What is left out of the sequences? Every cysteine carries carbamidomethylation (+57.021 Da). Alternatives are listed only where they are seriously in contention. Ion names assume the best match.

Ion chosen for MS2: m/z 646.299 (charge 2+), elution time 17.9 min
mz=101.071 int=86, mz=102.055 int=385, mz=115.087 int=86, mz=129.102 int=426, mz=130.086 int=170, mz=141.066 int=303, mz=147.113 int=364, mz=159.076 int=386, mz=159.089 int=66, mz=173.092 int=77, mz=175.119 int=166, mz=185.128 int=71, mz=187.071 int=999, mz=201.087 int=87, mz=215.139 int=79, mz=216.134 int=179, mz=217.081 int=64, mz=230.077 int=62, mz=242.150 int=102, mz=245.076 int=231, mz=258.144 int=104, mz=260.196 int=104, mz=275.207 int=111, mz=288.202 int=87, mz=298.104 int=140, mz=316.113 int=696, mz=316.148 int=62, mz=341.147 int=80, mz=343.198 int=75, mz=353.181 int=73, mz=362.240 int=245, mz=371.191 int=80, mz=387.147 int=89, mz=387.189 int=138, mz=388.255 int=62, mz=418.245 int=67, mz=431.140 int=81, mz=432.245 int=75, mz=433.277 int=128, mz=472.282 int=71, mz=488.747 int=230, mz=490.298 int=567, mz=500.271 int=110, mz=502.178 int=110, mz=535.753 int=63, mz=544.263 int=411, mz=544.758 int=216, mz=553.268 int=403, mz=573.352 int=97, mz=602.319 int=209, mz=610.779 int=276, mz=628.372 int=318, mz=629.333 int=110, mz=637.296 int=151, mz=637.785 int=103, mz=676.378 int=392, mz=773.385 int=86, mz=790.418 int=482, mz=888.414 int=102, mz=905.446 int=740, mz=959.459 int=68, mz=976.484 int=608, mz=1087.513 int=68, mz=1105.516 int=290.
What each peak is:
| m/z | ion |
|---|---|
| 147.113 | y_1 +K |
| 275.207 | y_2 +K |
| 362.240 | y_3 +S |
| 433.277 | y_4 +A |
| 490.298 | y_5 +G |
| 676.378 | y_6 +W |
| 790.418 | y_7 +N |
| 905.446 | y_8 +D |
| 976.484 | y_9 +A |
| 488.747 | y_9++ |
| 1105.516 | y_10 +E |
| 553.268 | y_10++ |
| 610.779 | y_11++ +D |
| 187.071 | b_2 +AD |
| 316.113 | b_3 +E |
| 387.147 | b_4 +A |
| 502.178 | b_5 +D |
| 129.102 | y_1-H2O |
| 130.086 | y_1-NH3 |
| 472.282 | y_5-H2O |
| 888.414 | y_8-NH3 |
| 959.459 | y_9-NH3 |
| 1087.513 | y_10-H2O |
| 544.263 | y_10-H2O++ |
| 544.758 | y_10-NH3++ |
| 298.104 | b_3-H2O |
| 159.076 | a_2 |
| 637.296 | p-H2O++ |
| 637.785 | p-NH3++ |
| 173.092 | internal EA-CO |
| 201.087 | internal EA |
| 216.134 | internal SK |
| 217.081 | internal DE-CO |
| 230.077 | internal DN |
| 245.076 | internal DE |
| 431.140 | internal DEAD |
| 102.055 | immonium E |
| 159.089 | immonium W |
Interpretation: ADEADNWGASKK 99%
Mods: none; Formula: C54H82N16O21; Bonds covered: 11 of 11; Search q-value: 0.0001; Organism: Marchantia polymorpha; Residues the ladder does not order: none

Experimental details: Species sampled: Marchantia polymorpha. Sample details: run type: fraction series; material: thallus with rhizoids; pooled conditions: Tak-1, Tak-2, Mpfer-1, Mpmri-1; extract: strong cation exchange fractionation; fraction: SCX fraction 5. Proteolysis: trypsin. These are HCD spectra acquired on Q Exactive Plus.